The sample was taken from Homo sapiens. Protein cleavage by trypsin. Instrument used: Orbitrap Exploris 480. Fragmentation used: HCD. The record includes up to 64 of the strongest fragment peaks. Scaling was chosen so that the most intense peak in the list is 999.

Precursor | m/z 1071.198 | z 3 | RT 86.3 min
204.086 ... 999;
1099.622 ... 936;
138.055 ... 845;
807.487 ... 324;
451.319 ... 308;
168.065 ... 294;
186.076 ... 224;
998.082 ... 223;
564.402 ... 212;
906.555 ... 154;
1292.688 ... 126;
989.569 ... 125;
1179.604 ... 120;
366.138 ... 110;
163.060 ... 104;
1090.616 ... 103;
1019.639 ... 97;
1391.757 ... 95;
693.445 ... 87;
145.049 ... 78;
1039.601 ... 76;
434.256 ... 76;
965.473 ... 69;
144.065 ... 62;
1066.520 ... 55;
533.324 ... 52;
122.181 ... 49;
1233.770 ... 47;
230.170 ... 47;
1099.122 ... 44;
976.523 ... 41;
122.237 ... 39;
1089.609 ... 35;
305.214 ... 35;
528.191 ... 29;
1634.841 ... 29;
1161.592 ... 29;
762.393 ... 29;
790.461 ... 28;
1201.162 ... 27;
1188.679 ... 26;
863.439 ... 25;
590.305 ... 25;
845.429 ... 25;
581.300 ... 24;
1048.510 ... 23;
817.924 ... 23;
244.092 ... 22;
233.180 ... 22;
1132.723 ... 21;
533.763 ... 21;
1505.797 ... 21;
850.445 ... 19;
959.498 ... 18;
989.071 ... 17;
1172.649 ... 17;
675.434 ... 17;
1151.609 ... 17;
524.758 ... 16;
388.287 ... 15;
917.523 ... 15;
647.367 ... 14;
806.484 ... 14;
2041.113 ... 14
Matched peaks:
138.055 → HexNAc fragment
144.065 → HexNAc fragment
168.065 → HexNAc-2H2O
186.076 → HexNAc-H2O
204.086 → HexNAc
244.092 → internal NE
305.214 → tag ion
366.138 → HexHexNAc
434.256 → b1
451.319 → y1
528.191 → Hex2HexNAc
533.324 → b2
564.402 → y2
647.367 → b3
675.434 → y3-H2O
693.445 → y3
762.393 → b4
790.461 → y4-NH3
807.487 → y4
845.429 → b5-H2O
863.439 → b5
906.555 → y5
959.498 → b6-NH3
976.523 → b6
998.082 → Y0++
1019.639 → y6
1089.609 → b7
1099.622 → Y1++
1132.723 → y7
1188.679 → b8
1201.162 → Y2++
1233.770 → y8
Top candidate: [TMTpro]-EVNDTLLVNELK[TMTpro], glycosylated (about 1216 Da of glycan, composition uncertain) [0.90]